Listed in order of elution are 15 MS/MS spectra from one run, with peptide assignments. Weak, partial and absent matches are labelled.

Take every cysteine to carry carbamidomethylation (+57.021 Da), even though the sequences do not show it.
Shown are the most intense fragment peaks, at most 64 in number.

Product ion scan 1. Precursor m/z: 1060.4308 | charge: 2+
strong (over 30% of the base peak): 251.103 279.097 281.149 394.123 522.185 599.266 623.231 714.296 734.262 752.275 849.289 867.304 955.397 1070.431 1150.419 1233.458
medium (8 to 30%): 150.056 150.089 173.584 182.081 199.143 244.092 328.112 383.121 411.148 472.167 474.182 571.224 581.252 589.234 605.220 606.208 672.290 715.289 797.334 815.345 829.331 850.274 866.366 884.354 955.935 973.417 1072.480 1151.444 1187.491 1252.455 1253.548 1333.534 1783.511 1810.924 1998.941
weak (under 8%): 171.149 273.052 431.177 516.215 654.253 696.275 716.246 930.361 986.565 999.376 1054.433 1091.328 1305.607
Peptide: DYDQTEDPDATVDDTSAVY (99%)
Peak assignments: {"y1": 182.08, "internal DQ": 244.09, "a2": 251.10, "b2": 279.10, "y2": 281.15, "internal DPD": 328.11, "b3": 394.12, "internal TVDD": 431.18, "internal DQTE": 474.18, "b4": 522.19, "internal PDATVD": 599.27, "b5-H2O": 605.22, "b5-NH3": 606.21, "b5": 623.23, "b6-H2O": 734.26, "b6": 752.28, "b7-H2O": 849.29, "b7-NH3": 850.27, "b7": 867.30, "b10": 1150.42, "b11-H2O": 1233.46, "y12": 1253.55}

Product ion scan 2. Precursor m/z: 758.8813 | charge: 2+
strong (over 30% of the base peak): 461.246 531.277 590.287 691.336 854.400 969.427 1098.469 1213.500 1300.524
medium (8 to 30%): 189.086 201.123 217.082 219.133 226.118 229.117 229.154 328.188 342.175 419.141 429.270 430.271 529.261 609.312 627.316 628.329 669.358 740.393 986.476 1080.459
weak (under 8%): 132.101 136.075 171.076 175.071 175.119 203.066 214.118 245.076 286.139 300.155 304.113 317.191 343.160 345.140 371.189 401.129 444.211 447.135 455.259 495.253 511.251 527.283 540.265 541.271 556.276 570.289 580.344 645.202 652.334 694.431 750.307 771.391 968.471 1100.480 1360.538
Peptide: VEVGLSGESQPGASSL (85%)
Peak assignments: {"y1": 132.10, "a2": 201.12, "y2": 219.13, "b2": 229.12, "b3": 328.19, "y6": 531.28, "b8": 771.39, "b10-H2O": 968.47, "b10": 986.48}

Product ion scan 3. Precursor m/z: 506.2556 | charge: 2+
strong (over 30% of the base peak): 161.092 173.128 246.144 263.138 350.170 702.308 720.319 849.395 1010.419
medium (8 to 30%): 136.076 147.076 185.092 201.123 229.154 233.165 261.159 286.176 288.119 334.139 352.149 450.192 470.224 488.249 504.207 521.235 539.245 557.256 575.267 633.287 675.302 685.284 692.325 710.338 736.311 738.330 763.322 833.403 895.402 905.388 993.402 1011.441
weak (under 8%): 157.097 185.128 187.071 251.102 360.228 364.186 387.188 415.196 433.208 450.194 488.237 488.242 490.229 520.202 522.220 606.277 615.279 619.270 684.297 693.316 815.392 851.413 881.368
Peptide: SLGETSYIAA (99%)
Peak assignments: {"imm(Y)": 136.08, "y2": 161.09, "a2": 173.13, "b2": 201.12, "internal GET": 288.12, "internal TSY-H2O": 334.14, "internal TSY": 352.15, "internal SYI": 364.19, "b4": 387.19, "b5-H2O": 470.22, "b5": 488.24, "b6-H2O": 557.26, "b6": 575.27, "a7": 710.34, "b7-H2O": 720.32, "b7": 738.33, "b8-H2O": 833.40, "b8": 851.41}

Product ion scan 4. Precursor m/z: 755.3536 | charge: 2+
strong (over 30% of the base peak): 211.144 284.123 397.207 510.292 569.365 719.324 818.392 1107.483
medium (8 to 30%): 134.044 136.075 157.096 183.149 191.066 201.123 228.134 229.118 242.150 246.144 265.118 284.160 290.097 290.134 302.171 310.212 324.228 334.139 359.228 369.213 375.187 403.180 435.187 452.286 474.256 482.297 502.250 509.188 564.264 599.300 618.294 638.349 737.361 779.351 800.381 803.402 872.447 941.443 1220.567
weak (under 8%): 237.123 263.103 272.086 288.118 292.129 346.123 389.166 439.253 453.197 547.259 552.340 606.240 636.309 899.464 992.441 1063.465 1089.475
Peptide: YTEDPIVSSDIVGD (99%)
Peak assignments: {"y1": 134.04, "imm(Y)": 136.08, "y2": 191.07, "a2": 237.12, "b2": 265.12, "internal SSD-H2O": 272.09, "internal SSD": 290.10, "y3": 290.13, "internal PIV": 310.21, "internal TED": 346.12, "internal VSSD": 389.17, "internal SSDI": 403.18, "b4": 509.19, "internal PIVSSD": 599.30, "b5": 606.24, "b6": 719.32, "b7-H2O": 800.38, "b7": 818.39, "b10-H2O": 1089.48, "b10": 1107.48, "b11": 1220.57}

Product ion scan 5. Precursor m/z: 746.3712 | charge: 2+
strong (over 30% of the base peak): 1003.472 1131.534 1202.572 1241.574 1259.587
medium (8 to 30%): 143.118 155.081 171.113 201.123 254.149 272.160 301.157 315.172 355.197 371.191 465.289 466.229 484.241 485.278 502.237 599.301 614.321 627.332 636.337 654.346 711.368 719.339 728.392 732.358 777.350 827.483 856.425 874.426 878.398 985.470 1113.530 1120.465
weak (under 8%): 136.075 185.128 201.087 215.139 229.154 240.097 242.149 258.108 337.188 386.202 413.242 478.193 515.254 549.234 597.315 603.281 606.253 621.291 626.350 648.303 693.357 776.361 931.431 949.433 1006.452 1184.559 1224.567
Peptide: GPVTEGLGYEQAGIT (98%)
Peak assignments: {"imm(Y)": 136.08, "internal GL-CO": 143.12, "b2": 155.08, "internal GL": 171.11, "internal VT": 201.12, "y2-H2O": 215.14, "internal EQ-H2O": 240.10, "internal AGI": 242.15, "b3": 254.15, "internal EQ": 258.11, "y3-H2O": 272.16, "b4-H2O": 337.19, "b4": 355.20, "b5-H2O": 466.23, "internal GYEQ": 478.19, "b5": 484.24, "a7": 626.35, "b7-H2O": 636.34, "b7": 654.35, "b8-H2O": 693.36, "b8": 711.37, "b9-H2O": 856.43, "b9": 874.43, "b10-H2O": 985.47, "b10": 1003.47, "b11-H2O": 1113.53, "b11": 1131.53, "b12-H2O": 1184.56, "b12": 1202.57, "b13-H2O": 1241.57, "b13": 1259.59}

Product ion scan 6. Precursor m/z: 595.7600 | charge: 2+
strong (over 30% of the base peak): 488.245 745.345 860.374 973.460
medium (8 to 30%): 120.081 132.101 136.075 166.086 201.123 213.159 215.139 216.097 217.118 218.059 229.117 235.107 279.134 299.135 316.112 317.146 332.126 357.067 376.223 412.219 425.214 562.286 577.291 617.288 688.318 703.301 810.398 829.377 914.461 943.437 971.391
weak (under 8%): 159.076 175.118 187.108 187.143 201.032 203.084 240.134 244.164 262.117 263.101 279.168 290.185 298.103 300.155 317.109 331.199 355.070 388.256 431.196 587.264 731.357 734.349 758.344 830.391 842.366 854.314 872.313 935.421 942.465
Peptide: GCIDGAEPSER (99%)
Peak assignments: {"y1": 175.12, "b2": 218.06, "y4": 488.25, "y5": 617.29, "y6": 688.32, "y7": 745.35, "y8-H2O": 842.37, "y8": 860.37, "y9": 973.46}

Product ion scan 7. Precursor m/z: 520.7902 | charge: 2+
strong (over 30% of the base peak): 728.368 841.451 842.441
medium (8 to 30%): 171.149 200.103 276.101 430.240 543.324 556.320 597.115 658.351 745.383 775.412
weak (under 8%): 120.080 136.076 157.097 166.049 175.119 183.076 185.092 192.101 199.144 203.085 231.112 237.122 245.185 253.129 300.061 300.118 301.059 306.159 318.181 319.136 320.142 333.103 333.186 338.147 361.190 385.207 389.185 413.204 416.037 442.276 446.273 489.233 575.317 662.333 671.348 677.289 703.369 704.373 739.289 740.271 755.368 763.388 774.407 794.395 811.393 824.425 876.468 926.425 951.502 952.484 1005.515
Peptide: VVPSDIPASR (99%)
Peak assignments: {"internal PS-CO": 157.10, "a2": 171.15, "y1": 175.12, "internal PS": 185.09, "b2": 199.14, "internal PSD": 300.12, "y3": 333.19, "y8-NH3++": 413.20, "y4": 430.24, "y5": 543.32, "y6": 658.35, "y7": 745.38, "y8-H2O": 824.43, "y8": 842.44}

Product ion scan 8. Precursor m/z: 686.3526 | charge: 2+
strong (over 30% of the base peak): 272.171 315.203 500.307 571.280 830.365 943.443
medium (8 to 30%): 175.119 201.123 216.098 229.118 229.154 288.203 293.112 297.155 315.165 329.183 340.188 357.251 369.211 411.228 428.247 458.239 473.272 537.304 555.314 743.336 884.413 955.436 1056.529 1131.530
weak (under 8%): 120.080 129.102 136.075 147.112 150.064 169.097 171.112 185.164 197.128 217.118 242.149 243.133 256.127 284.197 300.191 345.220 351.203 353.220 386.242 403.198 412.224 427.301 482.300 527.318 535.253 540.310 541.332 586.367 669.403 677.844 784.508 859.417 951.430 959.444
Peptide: VSQLISGDPSDPR via the M+1 peak (99%)
Peak assignments: {"b2-H2O": 169.10, "y1": 175.12, "internal IS": 201.12, "internal SQ": 216.10, "internal QL": 242.15, "y2": 272.17, "b3-H2O": 297.16, "b3": 315.17, "internal SQL": 329.18, "b4-NH3": 411.23, "b4": 428.25, "b5": 541.33, "y5": 571.28, "y7": 743.34, "y8": 830.37, "y9": 943.44, "y10": 1056.53}

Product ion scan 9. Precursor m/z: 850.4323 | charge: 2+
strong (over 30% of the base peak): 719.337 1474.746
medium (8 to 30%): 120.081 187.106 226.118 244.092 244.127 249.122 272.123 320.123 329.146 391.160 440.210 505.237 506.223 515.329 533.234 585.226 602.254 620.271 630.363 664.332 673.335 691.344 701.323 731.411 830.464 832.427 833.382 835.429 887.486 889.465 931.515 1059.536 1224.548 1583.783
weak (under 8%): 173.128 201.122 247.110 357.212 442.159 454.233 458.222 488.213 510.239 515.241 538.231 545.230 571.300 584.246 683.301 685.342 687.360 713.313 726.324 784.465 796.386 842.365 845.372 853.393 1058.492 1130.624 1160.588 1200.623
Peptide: PQPSCAQTVTPGMVVK (85%)
Peak assignments: {"b2": 226.12, "y6": 630.36, "y7": 731.41, "y8": 830.46, "y9": 931.52, "y11": 1130.62, "b12": 1224.55, "y14": 1474.75}

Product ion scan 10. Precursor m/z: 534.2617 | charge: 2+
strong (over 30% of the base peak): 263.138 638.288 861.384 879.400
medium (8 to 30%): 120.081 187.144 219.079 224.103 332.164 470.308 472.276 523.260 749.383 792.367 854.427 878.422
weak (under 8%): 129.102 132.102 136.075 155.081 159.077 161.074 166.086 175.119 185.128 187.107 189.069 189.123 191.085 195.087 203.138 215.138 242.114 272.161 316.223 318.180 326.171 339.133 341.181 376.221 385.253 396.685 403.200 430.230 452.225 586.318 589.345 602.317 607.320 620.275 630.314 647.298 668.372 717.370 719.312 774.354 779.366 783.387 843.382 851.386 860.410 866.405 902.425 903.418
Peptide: HGGSLADPGSVA (99%)
Peak assignments: {"internal PG": 155.08, "internal LA": 185.13, "internal SV": 187.11, "y2": 189.12, "b2": 195.09, "internal PGS-H2O": 224.10, "internal PGS": 242.11, "internal SLA": 272.16, "internal PGSV": 341.18, "b9++": 396.69, "y5": 430.23, "b5": 452.23, "b6": 523.26, "b7-H2O": 620.28, "b7": 638.29, "b9-H2O": 774.35, "b9": 792.37, "b10-H2O": 861.38, "b10": 879.40}

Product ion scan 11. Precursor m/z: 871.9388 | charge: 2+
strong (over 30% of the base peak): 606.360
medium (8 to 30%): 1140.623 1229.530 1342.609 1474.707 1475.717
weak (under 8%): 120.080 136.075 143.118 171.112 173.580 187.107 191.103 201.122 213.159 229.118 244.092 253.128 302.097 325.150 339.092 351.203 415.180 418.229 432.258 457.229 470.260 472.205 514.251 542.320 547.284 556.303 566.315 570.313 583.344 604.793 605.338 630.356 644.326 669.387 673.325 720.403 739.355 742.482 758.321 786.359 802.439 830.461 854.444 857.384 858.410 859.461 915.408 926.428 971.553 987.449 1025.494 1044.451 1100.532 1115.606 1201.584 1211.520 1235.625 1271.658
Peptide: ENVEMPLQLDGVSPSK (65%)
Peak assignments: {"b2": 244.09, "b3-H2O": 325.15, "y4": 418.23, "y9-NH3++": 457.23, "b4": 472.21, "y6-H2O": 556.30, "y8": 802.44, "y11": 1140.62, "y12": 1271.66}

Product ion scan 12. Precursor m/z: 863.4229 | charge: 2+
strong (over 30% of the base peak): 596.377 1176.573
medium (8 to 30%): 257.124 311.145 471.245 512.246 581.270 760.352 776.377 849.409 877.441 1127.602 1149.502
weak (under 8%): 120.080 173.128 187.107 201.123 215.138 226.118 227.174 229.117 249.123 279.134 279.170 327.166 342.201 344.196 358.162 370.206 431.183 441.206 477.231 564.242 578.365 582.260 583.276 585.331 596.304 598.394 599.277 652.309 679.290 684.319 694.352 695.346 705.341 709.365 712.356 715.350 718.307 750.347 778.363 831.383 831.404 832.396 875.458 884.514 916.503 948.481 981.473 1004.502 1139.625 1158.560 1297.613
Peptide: FTIDSDVAPQTNASIF (90%)
Peak assignments: {"imm(F)": 120.08, "b2": 249.12, "y2": 279.17, "b3-H2O": 344.20, "b4": 477.23, "b6": 679.29, "b7-H2O": 760.35, "b7": 778.36, "b8-H2O": 831.38, "b8": 849.41, "y8": 877.44, "y9": 948.48}

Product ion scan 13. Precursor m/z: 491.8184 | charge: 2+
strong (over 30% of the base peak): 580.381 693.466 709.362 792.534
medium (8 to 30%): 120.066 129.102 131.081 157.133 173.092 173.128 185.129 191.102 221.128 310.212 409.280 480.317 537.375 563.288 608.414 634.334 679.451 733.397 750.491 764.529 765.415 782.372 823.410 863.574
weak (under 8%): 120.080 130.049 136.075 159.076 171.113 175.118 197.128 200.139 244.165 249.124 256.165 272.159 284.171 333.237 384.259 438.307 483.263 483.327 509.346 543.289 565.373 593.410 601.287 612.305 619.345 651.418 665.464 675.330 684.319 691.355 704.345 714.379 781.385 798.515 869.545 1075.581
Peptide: IAAKPVIVAT (99%)
Peak assignments: {"y1": 120.07, "a2": 157.13, "y2-H2O": 173.09, "b2": 185.13, "y2": 191.10, "b3": 256.17, "y3-H2O": 272.16, "internal PVI": 310.21, "b4": 384.26, "internal PVIV": 409.28, "internal KPVI": 438.31, "internal PVIVA": 480.32, "b6": 580.38, "b7": 693.47, "b8": 792.53, "y8": 798.52, "b9": 863.57, "y9": 869.55}

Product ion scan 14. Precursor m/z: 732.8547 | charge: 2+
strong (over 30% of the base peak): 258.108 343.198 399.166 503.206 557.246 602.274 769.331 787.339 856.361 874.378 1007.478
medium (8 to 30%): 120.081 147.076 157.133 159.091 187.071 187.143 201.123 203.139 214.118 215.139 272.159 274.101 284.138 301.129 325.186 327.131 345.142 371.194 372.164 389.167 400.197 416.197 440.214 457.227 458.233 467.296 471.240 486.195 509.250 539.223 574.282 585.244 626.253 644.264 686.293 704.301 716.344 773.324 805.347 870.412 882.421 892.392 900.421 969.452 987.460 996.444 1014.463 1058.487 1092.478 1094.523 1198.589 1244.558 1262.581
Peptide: ADAISPWDGTFTIA (90%)
Peak assignments: {"imm(F)": 120.08, "imm(W)": 159.09, "b2": 187.07, "y2": 203.14, "b3": 258.11, "a4": 343.20, "b4": 371.19, "internal PWD": 399.17, "b5-H2O": 440.21, "b5": 458.23, "b10-H2O": 996.44, "y9": 1007.48, "b10": 1014.46, "y10": 1094.52, "b12-H2O": 1244.56, "b12": 1262.58}

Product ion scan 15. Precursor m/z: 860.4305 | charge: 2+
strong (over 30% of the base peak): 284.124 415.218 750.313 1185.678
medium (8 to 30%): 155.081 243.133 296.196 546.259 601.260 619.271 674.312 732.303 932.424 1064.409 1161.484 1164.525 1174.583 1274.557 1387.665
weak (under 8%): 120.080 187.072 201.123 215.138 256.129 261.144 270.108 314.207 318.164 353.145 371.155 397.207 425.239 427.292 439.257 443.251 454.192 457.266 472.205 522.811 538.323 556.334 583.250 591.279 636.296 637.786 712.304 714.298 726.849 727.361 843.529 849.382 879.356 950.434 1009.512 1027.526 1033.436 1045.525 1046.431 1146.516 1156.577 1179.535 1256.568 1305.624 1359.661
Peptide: VTILEPGDTTFMPGEL (99%)
Peak assignments: {"imm(F)": 120.08, "b2": 201.12, "y2-H2O": 243.13, "y2": 261.14, "internal PGD": 270.11, "internal EPG": 284.12, "b3-H2O": 296.20, "b3": 314.21, "y3": 318.16, "internal PGDT": 371.16, "y4-H2O": 397.21, "y4": 415.22, "b4": 427.29, "internal TILE": 457.27, "internal PGDTT": 472.21, "b5-H2O": 538.32, "y5": 546.26, "b5": 556.33, "internal PGDTTF": 619.27, "b10-H2O": 1009.51, "b10": 1027.53, "y11-H2O": 1146.52, "b11-H2O": 1156.58, "y11": 1164.53, "b11": 1174.58, "b12": 1305.62}

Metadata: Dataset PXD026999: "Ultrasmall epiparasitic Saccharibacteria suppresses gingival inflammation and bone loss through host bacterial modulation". Origin (species): Schaalia odontolytica. The sample: material: cell wall; medium: brain heart infusion (BHI) broth; time: 24 h growth; extract: mutanolysin-released cell wall proteins. Proteolysis: trypsin. The mass spectrometer used for acquisition was Orbitrap Fusion.